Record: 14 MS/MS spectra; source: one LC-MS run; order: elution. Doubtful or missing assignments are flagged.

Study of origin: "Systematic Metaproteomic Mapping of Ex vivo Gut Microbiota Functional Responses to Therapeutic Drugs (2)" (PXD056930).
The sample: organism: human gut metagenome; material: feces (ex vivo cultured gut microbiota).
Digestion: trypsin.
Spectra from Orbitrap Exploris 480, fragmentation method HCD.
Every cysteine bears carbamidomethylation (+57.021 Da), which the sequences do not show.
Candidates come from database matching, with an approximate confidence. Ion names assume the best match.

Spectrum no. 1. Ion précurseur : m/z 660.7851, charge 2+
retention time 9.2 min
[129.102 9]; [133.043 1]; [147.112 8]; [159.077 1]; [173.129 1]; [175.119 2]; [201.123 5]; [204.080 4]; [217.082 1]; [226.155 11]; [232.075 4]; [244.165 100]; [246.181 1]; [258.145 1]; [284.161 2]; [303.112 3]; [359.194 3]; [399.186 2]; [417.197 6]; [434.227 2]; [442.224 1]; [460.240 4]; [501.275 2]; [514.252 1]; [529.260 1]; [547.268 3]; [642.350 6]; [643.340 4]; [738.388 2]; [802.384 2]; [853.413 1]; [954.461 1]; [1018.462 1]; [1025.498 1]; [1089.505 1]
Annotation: y1 +R at 175.12, y4 +PQT at 501.28, y7 +GPM(ox) at 802.38, y9 +TD at 1018.46, y10 +A at 1089.51, b2 +CA at 232.08, b3 +A at 303.11, y7-CH4SO at 738.39, y8-CH4SO at 853.41, y9-CH4SO at 954.46, y10-CH4SO at 1025.50, a1 at 133.04, a2 at 204.08
Ranked matches:
- CAATDGPM(ox)PQTR [70%]

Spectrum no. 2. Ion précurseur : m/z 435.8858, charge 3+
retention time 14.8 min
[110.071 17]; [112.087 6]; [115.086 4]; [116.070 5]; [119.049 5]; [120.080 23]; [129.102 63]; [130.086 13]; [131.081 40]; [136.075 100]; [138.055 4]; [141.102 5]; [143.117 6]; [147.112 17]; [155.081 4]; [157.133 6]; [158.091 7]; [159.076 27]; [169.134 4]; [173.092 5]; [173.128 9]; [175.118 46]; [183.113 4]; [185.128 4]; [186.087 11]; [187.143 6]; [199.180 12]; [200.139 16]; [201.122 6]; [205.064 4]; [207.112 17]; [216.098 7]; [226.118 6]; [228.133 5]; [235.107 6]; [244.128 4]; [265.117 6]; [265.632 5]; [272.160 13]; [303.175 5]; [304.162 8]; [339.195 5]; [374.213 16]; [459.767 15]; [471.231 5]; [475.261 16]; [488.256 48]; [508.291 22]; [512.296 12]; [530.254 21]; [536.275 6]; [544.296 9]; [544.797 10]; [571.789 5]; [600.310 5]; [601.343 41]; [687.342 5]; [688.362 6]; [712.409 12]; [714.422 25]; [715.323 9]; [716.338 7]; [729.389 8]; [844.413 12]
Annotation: y1 +R at 175.12, y2 +E at 304.16, y4 +PE at 530.25, y4++ at 265.63, y6 +KA at 729.39, y7 +D at 844.41, y9++ +NI at 536.28, y10++ +A at 571.79, b2 +YA at 235.11, y1-NH3 at 158.09, b6-H2O at 687.34, a2 at 207.11, imm R-NH3 at 112.09, imm Y at 136.08
Ranked matches:
- YANIDKAPEER [99%]
Calculated monoisotopic mass: 1304.6361 Da

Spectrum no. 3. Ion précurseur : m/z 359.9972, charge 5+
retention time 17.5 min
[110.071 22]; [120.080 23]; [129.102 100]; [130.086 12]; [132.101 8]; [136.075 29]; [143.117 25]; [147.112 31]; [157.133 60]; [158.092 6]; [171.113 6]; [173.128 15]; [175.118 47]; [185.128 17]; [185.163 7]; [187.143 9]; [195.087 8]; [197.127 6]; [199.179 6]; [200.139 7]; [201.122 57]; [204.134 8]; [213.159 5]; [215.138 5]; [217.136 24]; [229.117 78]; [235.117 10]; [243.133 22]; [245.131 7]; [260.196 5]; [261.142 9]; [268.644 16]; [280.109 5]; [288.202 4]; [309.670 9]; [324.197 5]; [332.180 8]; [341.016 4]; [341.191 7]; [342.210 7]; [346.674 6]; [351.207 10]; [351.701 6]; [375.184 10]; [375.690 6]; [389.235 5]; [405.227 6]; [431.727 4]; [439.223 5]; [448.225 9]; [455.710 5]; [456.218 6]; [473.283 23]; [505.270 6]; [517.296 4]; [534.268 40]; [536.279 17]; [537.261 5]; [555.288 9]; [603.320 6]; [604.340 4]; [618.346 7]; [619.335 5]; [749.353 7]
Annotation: y1 +K at 147.11, y2 +G at 204.13, y3 +H at 341.19, y4 +D at 456.22, y5 +V at 555.29, y6++ +H at 346.67, y7++ +G at 375.18, y8++ +I at 431.73, b6++ at 332.18, y1-H2O at 129.10, y1-NH3 at 130.09, imm H at 110.07
Ranked matches:
- SKPHVNIGTIGHVDHGK [80%]
- TKPHVNVGTIGHVDHGK [5%]

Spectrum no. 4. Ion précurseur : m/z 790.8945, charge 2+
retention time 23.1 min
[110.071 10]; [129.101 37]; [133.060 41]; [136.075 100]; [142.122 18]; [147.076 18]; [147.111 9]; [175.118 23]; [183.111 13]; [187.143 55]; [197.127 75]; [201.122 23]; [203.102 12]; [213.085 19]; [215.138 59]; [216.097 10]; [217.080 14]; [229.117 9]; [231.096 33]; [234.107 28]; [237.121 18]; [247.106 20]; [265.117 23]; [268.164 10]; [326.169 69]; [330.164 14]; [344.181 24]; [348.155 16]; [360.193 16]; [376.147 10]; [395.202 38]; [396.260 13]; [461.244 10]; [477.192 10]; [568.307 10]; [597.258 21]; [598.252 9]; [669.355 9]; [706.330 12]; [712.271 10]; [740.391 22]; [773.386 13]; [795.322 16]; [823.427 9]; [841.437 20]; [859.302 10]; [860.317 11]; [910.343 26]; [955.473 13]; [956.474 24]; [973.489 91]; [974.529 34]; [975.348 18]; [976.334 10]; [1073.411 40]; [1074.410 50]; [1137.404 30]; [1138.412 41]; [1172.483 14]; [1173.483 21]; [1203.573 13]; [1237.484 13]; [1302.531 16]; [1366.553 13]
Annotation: y1 +N at 133.06, y2 +T at 234.11, y7 at 706.33, y10 +PGL at 973.49, y12 +TE at 1203.57, b2 +IT at 215.14, y2-H2O at 216.10, y2-NH3 at 217.08, y10-H2O at 955.47, b2-H2O at 197.13, b3-H2O at 360.19, a2 at 187.14, int PGL at 268.16, int PGLK at 396.26, int PGLKGD at 568.31, imm Y at 136.08
Ranked matches:
- ITYTEPGLKGDTATN [90%]
Calculated monoisotopic mass: 1579.7730 Da

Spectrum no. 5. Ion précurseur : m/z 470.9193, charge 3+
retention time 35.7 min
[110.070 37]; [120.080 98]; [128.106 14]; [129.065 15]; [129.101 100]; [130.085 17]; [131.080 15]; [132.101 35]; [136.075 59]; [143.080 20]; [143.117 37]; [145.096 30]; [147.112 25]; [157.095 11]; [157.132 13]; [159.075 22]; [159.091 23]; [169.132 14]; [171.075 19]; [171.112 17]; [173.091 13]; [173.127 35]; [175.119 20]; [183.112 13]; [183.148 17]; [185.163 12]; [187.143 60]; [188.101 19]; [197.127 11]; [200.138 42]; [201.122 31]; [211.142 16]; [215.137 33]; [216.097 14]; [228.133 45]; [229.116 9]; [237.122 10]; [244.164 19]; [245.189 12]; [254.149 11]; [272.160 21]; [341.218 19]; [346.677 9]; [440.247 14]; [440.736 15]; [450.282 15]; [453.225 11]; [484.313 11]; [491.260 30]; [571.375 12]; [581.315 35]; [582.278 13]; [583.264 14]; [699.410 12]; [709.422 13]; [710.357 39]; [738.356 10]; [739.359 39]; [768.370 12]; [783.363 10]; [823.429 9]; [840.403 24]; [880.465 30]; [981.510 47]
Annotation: y1 +K at 147.11, y3 +FR at 450.28, y4 +M at 581.32, y5 +E at 710.36, y7 +GL at 880.47, y7++ at 440.74, y8 +T at 981.51, y8++ at 491.26, b2 +NT at 216.10, y1-H2O at 129.10, y1-NH3 at 130.09, y5-H2O++ at 346.68, a2 at 188.10, int ITG-H2O at 254.15, int ITG at 272.16, imm F at 120.08
Ranked matches:
- NTTITGLEMFRK [99%]
Calculated monoisotopic mass: 1409.7337 Da

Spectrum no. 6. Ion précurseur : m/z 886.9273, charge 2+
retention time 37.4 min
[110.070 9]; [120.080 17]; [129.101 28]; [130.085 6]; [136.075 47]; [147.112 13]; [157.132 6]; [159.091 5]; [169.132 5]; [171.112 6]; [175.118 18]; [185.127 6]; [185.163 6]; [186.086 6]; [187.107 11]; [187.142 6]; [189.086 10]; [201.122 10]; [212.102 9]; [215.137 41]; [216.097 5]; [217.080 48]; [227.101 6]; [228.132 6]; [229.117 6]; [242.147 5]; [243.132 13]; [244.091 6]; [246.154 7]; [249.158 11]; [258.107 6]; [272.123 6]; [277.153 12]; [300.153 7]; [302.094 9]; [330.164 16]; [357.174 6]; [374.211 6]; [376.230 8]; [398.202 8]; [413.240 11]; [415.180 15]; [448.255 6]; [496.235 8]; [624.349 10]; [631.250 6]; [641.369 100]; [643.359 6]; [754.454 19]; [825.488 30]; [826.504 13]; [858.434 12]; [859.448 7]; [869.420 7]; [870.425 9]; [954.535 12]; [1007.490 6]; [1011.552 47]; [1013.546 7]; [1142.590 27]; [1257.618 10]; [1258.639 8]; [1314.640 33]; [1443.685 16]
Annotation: none made
Ranked matches: unidentified

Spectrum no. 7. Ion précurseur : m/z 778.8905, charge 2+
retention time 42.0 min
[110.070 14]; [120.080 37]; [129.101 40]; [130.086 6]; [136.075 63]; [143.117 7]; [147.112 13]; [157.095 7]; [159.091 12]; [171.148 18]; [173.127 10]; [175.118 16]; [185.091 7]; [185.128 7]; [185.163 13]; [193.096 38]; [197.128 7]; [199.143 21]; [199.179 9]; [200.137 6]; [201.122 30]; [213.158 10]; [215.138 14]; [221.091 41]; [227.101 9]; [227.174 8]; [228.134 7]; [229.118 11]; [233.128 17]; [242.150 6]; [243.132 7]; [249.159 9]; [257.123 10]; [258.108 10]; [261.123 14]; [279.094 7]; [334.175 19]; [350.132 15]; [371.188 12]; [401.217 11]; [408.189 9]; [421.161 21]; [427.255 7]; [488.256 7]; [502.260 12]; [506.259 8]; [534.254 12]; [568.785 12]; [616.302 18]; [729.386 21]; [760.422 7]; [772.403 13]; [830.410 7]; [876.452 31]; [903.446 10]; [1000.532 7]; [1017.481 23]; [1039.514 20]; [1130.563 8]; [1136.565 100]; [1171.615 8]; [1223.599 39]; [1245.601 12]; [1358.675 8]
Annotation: y1 +K at 147.11, y4 +Q(deam)PE at 502.26, y5 +N at 616.30, y6 +I at 729.39, y7 +F at 876.45, y8 +Y at 1039.51, y9 +P at 1136.57, y9++ at 568.79, y10 +S at 1223.60, b2 +GY at 221.09, b3 +L at 334.18, y1-H2O at 129.10, y1-NH3 at 130.09, a2 at 193.10, int LS-CO at 173.13, int SP at 185.09, int LS at 201.12, int Q(deam)P at 227.10, int IN at 228.13, int PY-CO at 233.13, int PY at 261.12, imm F at 120.08, imm Y at 136.08
Ranked matches:
- GYLSPYFINQ(deam)PEK [50%]
- GYLSPYFIN(deam)QPEK [45%]

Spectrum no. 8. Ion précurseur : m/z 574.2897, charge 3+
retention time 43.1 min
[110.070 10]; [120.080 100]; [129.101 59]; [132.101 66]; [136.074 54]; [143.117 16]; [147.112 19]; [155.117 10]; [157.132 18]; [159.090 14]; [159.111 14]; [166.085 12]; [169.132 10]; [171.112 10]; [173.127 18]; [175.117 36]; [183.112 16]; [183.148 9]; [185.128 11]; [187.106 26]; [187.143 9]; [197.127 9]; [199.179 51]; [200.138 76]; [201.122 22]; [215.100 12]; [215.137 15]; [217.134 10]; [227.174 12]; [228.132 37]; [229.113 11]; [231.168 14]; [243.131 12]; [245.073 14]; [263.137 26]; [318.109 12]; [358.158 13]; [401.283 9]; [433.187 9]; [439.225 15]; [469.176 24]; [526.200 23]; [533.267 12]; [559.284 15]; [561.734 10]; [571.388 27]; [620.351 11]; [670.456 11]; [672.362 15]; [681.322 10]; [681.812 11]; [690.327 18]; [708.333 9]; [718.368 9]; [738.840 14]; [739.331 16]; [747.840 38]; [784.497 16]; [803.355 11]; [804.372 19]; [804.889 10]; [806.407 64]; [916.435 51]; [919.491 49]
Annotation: y1 +R at 175.12, y3 +LL at 401.28, y5 +GL at 571.39, y6 +V at 670.46, y7 +N at 784.50, y10++ +AGD(ca) at 533.27, y13++ +QGE at 690.33, y14++ +D at 747.84, b2 +LL at 227.17, y13-H2O++ at 681.32, y13-NH3++ at 681.81, y14-H2O++ at 738.84, y14-NH3++ at 739.33, a2 at 199.18
Ranked matches:
- LLDQGEAGDNVGLLLR + a calcium ion in place of two protons (+37.947 Da) (site open) [90%]

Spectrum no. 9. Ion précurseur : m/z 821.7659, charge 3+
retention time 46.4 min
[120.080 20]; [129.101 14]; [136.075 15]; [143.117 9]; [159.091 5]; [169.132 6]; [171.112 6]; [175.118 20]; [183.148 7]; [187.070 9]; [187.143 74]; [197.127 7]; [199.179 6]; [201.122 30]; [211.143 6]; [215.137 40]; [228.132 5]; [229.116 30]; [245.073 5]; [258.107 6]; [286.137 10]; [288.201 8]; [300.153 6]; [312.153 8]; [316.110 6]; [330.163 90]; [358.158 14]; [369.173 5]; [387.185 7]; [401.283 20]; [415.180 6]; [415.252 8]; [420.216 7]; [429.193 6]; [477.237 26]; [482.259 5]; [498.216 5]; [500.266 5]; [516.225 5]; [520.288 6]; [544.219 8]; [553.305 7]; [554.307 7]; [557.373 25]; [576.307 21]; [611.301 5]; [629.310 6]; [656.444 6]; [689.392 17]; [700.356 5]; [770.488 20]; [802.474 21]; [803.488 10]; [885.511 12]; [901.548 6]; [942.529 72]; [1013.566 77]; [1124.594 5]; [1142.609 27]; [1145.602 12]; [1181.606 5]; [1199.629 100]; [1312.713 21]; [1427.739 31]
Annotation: y1 +R at 175.12, y4 +GST at 420.22, y5 +G at 477.24, y6 +V at 576.31, y7 +L at 689.39, y8 +I at 802.47, y9 +V at 901.55, y11 +DE at 1145.60, b7 at 700.36, y10-NH3 at 1013.57, b3-NH3 at 312.15, int IDE at 358.16
Ranked matches:
- QSLKDAGLSTSDIDEVILVGGSTR selected as M+2 [90%]
Calculated monoisotopic mass: 2460.2708 Da

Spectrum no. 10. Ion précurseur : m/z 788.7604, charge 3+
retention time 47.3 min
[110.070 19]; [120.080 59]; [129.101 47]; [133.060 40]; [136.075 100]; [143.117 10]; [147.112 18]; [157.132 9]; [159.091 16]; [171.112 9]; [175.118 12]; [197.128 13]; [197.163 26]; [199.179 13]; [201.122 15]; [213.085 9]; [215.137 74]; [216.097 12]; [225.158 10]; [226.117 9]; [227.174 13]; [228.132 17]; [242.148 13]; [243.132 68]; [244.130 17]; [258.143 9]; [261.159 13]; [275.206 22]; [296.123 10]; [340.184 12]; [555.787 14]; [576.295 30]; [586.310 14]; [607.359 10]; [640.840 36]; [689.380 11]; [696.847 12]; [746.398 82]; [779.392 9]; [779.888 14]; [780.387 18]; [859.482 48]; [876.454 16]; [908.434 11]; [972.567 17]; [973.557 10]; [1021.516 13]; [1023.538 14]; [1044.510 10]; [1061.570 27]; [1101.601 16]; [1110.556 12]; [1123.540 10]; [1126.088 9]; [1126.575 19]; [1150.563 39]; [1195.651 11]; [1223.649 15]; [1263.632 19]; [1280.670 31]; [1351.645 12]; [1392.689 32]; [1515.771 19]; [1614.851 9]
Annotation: y1 +K at 147.11, y2 +K at 275.21, y5 +GED at 576.30, y6 +L at 689.38, y7 +G at 746.40, y8 +L at 859.48, y9 +I at 972.57, y10 +E at 1101.60, y14 at 1515.77, y15 +V at 1614.85, y16++ +H at 876.45, y20++ at 1061.57, y21++ +E at 1126.09, b2 +IE at 243.13, b10 at 1021.52, b13 +E(me)VE at 1392.69, b13++ at 696.85, y1-H2O at 129.10, a2 at 215.14, int GLG at 228.13, int SGI at 258.14, imm H at 110.07
Ranked matches:
- IESGIIHVGDE(me)VEILGLGEDKK [45%]
- IESGIIHVGDEVE(me)ILGLGEDKK [15%]
- IESGIIHVGD(me)EVEILGLGEDKK [10%]

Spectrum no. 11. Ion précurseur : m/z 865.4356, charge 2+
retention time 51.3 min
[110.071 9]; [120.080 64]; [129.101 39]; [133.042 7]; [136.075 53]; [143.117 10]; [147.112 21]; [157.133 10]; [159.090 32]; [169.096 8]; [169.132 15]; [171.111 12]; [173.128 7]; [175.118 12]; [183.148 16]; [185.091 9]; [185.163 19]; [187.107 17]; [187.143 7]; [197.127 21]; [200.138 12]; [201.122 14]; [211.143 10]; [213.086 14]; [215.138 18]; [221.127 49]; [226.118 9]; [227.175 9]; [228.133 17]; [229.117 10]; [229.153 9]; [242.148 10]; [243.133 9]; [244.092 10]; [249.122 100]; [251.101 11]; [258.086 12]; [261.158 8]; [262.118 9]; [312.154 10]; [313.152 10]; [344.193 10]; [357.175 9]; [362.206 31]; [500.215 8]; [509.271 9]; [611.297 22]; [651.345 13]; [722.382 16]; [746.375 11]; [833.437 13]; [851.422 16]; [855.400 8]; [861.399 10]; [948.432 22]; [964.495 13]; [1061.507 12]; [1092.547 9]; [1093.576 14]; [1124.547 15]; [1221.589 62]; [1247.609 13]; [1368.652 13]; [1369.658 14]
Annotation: y1 +K at 147.11, y6 at 651.35, y7 +A at 722.38, y8 +E at 851.42, y9 +I at 964.50, y10 +C at 1124.55, y11 +P at 1221.59, y11++ at 611.30, y12 +F at 1368.65, b2 +TF at 249.12, b3 +I at 362.21, b4 +F at 509.27, y1-H2O at 129.10, b3-H2O at 344.19, b9-H2O at 1061.51, a2 at 221.13, int IG-CO at 143.12, int IG at 171.11, int NI-CO at 200.14, int IE-CO at 215.14, int NI at 228.13, int IE at 243.13, int FI at 261.16, int PCIE at 500.22, imm F at 120.08, imm C(cam) at 133.04, imm Y at 136.08, y12 isotope at 1369.66
Ranked matches:
- TFIFPCIEAGNIGYK [99%]
Calculated monoisotopic mass: 1728.8545 Da

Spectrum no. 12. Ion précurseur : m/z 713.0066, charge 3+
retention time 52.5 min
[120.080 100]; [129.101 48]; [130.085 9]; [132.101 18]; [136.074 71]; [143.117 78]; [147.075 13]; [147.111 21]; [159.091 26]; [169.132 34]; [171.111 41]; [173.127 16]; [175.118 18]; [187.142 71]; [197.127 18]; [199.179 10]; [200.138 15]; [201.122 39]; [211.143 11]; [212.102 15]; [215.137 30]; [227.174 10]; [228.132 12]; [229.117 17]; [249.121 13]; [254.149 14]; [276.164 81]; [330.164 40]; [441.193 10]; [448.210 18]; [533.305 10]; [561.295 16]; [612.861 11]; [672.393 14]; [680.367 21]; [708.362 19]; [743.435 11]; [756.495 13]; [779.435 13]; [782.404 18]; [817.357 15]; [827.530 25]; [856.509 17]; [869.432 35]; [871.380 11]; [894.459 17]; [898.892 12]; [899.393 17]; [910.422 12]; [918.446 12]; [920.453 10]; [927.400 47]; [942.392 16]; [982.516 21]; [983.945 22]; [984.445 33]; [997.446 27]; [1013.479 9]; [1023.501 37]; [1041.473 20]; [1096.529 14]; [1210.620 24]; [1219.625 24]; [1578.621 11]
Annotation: y1 +R at 175.12, y2 +T at 276.16, y4 +GD at 448.21, y5 +L at 561.30, y6 +F at 708.36, y8 +SD at 910.42, y9 +S at 997.45, y10 +V at 1096.53, y15++ at 817.36, y16++ +Y at 898.89, y17++ +G at 927.40, y18++ +L at 983.95, b2 +GI at 171.11, b8 at 871.38, b9 +A at 942.39, b10 +V at 1041.47, a2 at 143.12, a10 at 1013.48, int IL-CO at 199.18, int IL at 227.17, imm F at 120.08, imm Y at 136.07, y16++ isotope at 899.39, y18++ isotope at 984.45
Ranked matches:
- GILGYTEDAVVSSDFLGDTR plus a sodium ion in place of a proton (+21.982 Da), site not determined [90%]

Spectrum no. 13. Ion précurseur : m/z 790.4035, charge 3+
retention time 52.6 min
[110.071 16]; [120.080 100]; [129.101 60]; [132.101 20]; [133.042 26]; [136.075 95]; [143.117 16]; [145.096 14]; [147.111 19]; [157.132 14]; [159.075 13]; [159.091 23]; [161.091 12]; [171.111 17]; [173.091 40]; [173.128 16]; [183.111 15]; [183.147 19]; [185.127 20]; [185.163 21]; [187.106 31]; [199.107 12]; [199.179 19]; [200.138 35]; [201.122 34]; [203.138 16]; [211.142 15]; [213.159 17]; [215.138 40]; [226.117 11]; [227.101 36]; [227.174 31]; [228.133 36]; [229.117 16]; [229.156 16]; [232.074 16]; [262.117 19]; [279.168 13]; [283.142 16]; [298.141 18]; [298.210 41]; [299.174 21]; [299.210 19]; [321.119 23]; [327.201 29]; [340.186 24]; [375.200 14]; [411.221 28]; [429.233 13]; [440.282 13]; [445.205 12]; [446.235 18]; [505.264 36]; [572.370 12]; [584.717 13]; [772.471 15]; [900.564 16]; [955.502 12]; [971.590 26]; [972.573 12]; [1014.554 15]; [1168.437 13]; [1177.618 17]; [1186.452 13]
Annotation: y1 +K at 147.11, y6 at 572.37, y8 +SI at 772.47, y9 +Q at 900.56, y10 +A at 971.59, y20++ at 955.50, b2 +TG at 159.08, b13 at 1186.45, y1-H2O at 129.10, b13-H2O at 1168.44
Ranked matches:
- TGDDAGDGTTTATVLAQSIVGVGLK with a sodium ion in place of a proton (+21.982 Da) (unlocalised) [40%]

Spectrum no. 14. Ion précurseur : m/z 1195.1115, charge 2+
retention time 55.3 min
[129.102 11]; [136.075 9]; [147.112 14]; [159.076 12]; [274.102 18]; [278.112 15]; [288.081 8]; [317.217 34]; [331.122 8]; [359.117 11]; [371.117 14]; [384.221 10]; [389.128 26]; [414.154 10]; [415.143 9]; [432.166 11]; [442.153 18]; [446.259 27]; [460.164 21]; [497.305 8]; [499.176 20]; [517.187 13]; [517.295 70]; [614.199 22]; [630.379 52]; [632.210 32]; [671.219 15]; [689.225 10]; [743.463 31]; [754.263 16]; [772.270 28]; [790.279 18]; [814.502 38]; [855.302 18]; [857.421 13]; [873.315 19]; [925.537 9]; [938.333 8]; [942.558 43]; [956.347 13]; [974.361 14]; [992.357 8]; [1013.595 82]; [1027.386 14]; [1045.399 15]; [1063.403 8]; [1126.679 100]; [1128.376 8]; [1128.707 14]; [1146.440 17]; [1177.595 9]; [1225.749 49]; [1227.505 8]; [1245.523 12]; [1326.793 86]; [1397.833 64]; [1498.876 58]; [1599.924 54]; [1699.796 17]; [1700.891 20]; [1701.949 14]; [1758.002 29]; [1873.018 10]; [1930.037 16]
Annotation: none made
Ranked matches: not identified